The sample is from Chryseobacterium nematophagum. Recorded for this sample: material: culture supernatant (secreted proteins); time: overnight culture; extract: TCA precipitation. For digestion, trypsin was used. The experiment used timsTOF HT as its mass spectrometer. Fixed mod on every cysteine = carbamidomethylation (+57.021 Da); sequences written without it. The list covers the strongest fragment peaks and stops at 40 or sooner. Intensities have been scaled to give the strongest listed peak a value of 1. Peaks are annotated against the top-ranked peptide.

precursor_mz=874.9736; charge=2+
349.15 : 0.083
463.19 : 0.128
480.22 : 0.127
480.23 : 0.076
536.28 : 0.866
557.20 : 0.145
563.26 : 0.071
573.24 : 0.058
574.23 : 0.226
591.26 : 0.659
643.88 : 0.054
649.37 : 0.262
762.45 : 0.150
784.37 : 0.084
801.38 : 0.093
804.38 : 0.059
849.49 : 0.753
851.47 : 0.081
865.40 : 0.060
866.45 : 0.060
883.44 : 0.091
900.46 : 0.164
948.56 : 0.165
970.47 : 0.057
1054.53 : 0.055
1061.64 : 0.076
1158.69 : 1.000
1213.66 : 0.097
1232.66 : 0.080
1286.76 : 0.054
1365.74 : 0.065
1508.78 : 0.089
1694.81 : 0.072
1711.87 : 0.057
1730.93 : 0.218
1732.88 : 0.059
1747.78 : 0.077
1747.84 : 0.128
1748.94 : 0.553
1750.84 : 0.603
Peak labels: y4 (536.28), y5 (649.37), y6 (762.45), y7 (849.49), y8 (948.56), y9 (1061.64), y10 (1158.69), y11 (1286.76), y11++ (643.88), b3 (349.15), b4 (463.19), b5 (591.26), b7 (801.38), b8 (900.46), b11 (1213.66), b5-H2O (573.24), b5-NH3 (574.23), b7-NH3 (784.37), b8-NH3 (883.44), b9-NH3 (970.47), a5 (563.26), prec-NH3++ (866.45), prec (1748.94)
Candidate peptides:
  FSNNQPLVSIIPTYR 0.99
PTMs: none; Elemental formula: C80H125N21O23; Monoisotopic mass: 1747.9257 Da; Error: +4.0 ppm; Intensity explained: 74%; Cleavages seen: 9 of 14; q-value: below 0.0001; Neutral mass: 1747.933 Da